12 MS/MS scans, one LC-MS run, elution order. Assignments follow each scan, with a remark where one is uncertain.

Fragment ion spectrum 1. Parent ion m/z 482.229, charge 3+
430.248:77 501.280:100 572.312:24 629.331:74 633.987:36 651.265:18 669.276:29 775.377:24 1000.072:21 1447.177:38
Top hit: HPLS(ph)PGFGAAGTPR (prob. 0.90)
Fragment matches: 430.25 -> y4 | 501.28 -> y5 | 572.31 -> y6 | 629.33 -> y7 | 669.28 -> b6 | 651.27 -> b6-H2O | 775.38 -> b8-H3PO4

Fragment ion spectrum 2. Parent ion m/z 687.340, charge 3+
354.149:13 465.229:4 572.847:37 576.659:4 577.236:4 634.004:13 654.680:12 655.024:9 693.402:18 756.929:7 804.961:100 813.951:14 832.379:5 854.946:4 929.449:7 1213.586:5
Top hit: DTHPGS(ph)PGSPGPALRPLPAR (prob. 0.45); DT(ph)HPGSPGSPGPALRPLPAR (prob. 0.15); none of these (prob. 0.40)
The fragments leave the site open.
Fragment matches (top candidate): 572.85 -> y11 2+ | 693.40 -> y14 2+ | 804.96 -> y17-H3PO4 2+ | 577.24 -> b6-H3PO4 | 654.68 -> p-H3PO4 3+

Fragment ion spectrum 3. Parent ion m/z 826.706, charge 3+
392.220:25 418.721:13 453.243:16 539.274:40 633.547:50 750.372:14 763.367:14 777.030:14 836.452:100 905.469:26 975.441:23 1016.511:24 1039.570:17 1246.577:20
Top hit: NSESESNKVAAETQS(ph)PSLFGSTK (prob. 0.85); none of these (prob. 0.15)
Fragment matches: 392.22 -> y4 | 539.27 -> y5 | 836.45 -> y8 | 418.72 -> y8 2+ | 975.44 -> b9 | 1246.58 -> b12 | 905.47 -> y9-H3PO4 | 453.24 -> y9-H3PO4 2+

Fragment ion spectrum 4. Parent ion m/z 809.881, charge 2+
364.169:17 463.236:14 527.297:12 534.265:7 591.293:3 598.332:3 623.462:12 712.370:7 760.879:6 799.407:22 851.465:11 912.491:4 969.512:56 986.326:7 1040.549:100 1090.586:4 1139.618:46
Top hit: SS(ph)PGAVAGLSNAPGTPR (prob. 0.75); S(ph)SPGAVAGLSNAPGTPR (prob. 0.25)
The fragments leave the site open.
Fragment matches (top candidate): 527.30 -> y5 | 598.33 -> y6 | 712.37 -> y7 | 799.41 -> y8 | 912.49 -> y9 | 969.51 -> y10 | 1040.55 -> y11 | 1139.62 -> y12

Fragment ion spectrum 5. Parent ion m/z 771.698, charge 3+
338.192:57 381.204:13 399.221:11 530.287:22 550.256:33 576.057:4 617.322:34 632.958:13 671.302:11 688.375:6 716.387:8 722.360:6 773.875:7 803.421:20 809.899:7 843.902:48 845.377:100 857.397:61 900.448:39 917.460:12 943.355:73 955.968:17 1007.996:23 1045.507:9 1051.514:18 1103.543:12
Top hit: LSSQIS(ph)AGEEKWNSVSPASAGK (prob. 0.90)
Fragment matches: 530.29 -> y6 | 617.32 -> y7 | 716.39 -> y8 | 803.42 -> y9 | 917.46 -> y10 | 1103.54 -> y11 | 773.88 -> y15 2+ | 900.45 -> y10-NH3 | 843.90 -> y17-H3PO4 2+ | 1008.00 -> y20-H3PO4 2+ | 1051.51 -> y21-H3PO4 2+

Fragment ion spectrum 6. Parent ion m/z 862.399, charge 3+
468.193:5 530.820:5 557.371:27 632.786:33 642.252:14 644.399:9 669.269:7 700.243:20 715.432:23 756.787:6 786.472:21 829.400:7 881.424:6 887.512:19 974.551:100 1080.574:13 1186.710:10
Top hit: SSSSSSQPEHS(ph)AM(ox)LVSTAASPSLIK (prob. 0.20); SSSSSS(ph)QPEHSAM(ox)LVSTAASPSLIK (prob. 0.15); SSSSS(ph)SQPEHSAM(ox)LVSTAASPSLIK (prob. 0.10); SSSS(ph)SSQPEHSAM(ox)LVSTAASPSLIK (prob. 0.10); none of these (prob. 0.45)
The fragments leave the site open.
Fragment matches (top candidate): 557.37 -> y5 | 644.40 -> y6 | 715.43 -> y7 | 786.47 -> y8 | 887.51 -> y9 | 974.55 -> y10 | 1186.71 -> y12 | 700.24 -> b13 2+ | 756.79 -> b14 2+

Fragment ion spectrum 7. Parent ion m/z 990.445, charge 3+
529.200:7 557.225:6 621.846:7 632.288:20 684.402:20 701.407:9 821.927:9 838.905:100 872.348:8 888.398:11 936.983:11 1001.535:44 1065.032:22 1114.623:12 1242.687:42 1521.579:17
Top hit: S(ph)VGDESWEQTQEGDVGALYHEQLALK (prob. 0.50); SVGDES(ph)WEQTQEGDVGALYHEQLALK (prob. 0.40)
The fragments leave the site open.
Fragment matches (top candidate): 1001.54 -> y8 | 1114.62 -> y9 | 1242.69 -> y11 | 621.85 -> y11 2+ | 821.93 -> y15 2+ | 1065.03 -> y19 2+ | 684.40 -> y6-NH3 | 557.23 -> b6-H3PO4 | 872.35 -> b8-H3PO4

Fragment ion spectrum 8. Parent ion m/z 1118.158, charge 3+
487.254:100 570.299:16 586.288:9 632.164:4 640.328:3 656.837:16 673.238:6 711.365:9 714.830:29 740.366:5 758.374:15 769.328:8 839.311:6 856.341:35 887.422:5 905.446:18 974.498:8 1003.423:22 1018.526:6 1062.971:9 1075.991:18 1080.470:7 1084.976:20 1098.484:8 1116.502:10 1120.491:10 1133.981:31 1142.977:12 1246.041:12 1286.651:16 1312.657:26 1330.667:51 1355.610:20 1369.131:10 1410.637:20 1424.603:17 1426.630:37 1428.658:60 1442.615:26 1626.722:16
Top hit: TVAISDAAQLPHDY(ph)C(cam)TTPGGTLFSTT(ph)PGGTR (prob. 0.25); T(ph)VAISDAAQLPHDYC(cam)TTPGGTLFSTT(ph)PGGTR (prob. 0.25); TVAIS(ph)DAAQLPHDYC(cam)TTPGGTLFSTT(ph)PGGTR (prob. 0.20); TVAISDAAQLPHDYC(cam)TT(ph)PGGTLFSTT(ph)PGGTR (prob. 0.15); none of these (prob. 0.15)
The fragments leave the site open.
Fragment matches (top candidate): 487.25 -> y5 | 769.33 -> y7 | 856.34 -> y8 | 1003.42 -> y9 | 1116.50 -> y10 | 1428.66 -> y14 | 714.83 -> y14 2+ | 570.30 -> y6-H3PO4 | 758.37 -> y8-H3PO4 | 905.45 -> y9-H3PO4 | 1018.53 -> y10-H3PO4 | 1098.48 -> y10-H2O | 1330.67 -> y14-H3PO4 | 1410.64 -> y14-H2O | 1142.98 -> y21-H3PO4 2+ | 640.33 -> b7-H2O | 711.37 -> b8-H2O | 1424.60 -> b26-H2O 2+

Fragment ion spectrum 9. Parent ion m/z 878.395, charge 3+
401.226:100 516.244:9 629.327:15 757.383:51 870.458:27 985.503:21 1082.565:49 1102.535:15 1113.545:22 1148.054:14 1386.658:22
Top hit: LQC(cam)S(ph)LDAHEIC(cam)LQDIQLDPER (prob. 0.90)
Fragment matches: 516.24 -> y4 | 629.33 -> y5 | 757.38 -> y6 | 870.46 -> y7 | 985.50 -> y8 | 1113.55 -> y9 | 1386.66 -> y11

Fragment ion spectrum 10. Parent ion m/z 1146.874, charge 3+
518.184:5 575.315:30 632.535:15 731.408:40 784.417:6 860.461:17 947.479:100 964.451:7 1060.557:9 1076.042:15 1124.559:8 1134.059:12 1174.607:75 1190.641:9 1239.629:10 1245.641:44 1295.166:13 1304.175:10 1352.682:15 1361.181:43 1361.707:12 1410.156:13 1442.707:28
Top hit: SLEQYDQVLDGAHGASLT(ph)DLANLSEGVSLAER (prob. 0.20); SLEQYDQVLDGAHGAS(ph)LTDLANLSEGVSLAER (prob. 0.20); S(ph)LEQYDQVLDGAHGASLTDLANLSEGVSLAER (prob. 0.10); SLEQY(ph)DQVLDGAHGASLTDLANLSEGVSLAER (prob. 0.05); none of these (prob. 0.45)
The fragments leave the site open.
Fragment matches (top candidate): 575.32 -> y5 | 731.41 -> y7 | 860.46 -> y8 | 947.48 -> y9 | 1060.56 -> y10 | 1174.61 -> y11 | 1245.64 -> y12

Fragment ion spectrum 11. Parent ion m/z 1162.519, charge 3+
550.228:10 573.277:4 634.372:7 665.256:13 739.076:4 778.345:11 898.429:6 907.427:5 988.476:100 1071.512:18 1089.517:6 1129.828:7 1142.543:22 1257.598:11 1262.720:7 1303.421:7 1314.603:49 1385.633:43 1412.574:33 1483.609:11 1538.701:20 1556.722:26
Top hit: LTPRPS(ph)PSPMIESTPMSIAGDAT(ph)PLLDEMDR (prob. 0.40); LTPRPSPS(ph)PMIESTPMSIAGDAT(ph)PLLDEMDR (prob. 0.25); LT(ph)PRPSPSPMIESTPMSIAGDAT(ph)PLLDEMDR (prob. 0.15); none of these (prob. 0.20)
The fragments leave the site open.
Fragment matches (top candidate): 550.23 -> y4 | 665.26 -> y5 | 778.35 -> y6 | 988.48 -> y8 | 1412.57 -> y12 | 1483.61 -> y13 | 1257.60 -> b11 | 1071.51 -> y9-H3PO4 | 1142.54 -> y10-H3PO4 | 1314.60 -> y12-H3PO4 | 1385.63 -> y13-H3PO4 | 907.43 -> y17-H3PO4 2+ | 1538.70 -> y28-H3PO4 2+ | 634.37 -> b6-H3PO4 | 1556.72 -> b14-H2O

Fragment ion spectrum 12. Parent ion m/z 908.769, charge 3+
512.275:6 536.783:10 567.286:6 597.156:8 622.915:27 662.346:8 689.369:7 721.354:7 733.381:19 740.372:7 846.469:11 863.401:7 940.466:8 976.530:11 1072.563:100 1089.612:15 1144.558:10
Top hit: S(ph)PDVISSASTALSQDIPEIASEALSR (prob. 0.15); SPDVISSASTALS(ph)QDIPEIASEALSR (prob. 0.10); SPDVISS(ph)ASTALSQDIPEIASEALSR (prob. 0.10); SPDVISSAS(ph)TALSQDIPEIASEALSR (prob. 0.10); none of these (prob. 0.55)
The fragments leave the site open.
Fragment matches (top candidate): 662.35 -> y6 | 733.38 -> y7 | 846.47 -> y8 | 1072.56 -> y10 | 536.78 -> y10 2+

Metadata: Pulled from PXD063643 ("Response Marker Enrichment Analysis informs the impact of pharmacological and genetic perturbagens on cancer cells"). Sample from Homo sapiens. This study builds and validates an enrichment method, Response Marker Enrichment Analysis, for inferring the effects of drugs on cancer cells from proteomics data. In this phosphoproteomics set, three acute myeloid leukaemia cell lines (P31/FUJ, MV4-11, HL-60) were treated with cytarabine for 2, 6 or 24 hours or left as controls, in triplicate, to build compound activity marker signatures. Recorded for this sample: strain: HL-60; material: acute myeloid leukaemia cell line cells; health: acute myeloid leukaemia; treatment: cytarabine; dose: 2 µM; time: 6 h; extract: phosphopeptide enrichment (TiO2). Proteolytic enzyme: trypsin. Instrument: Q Exactive.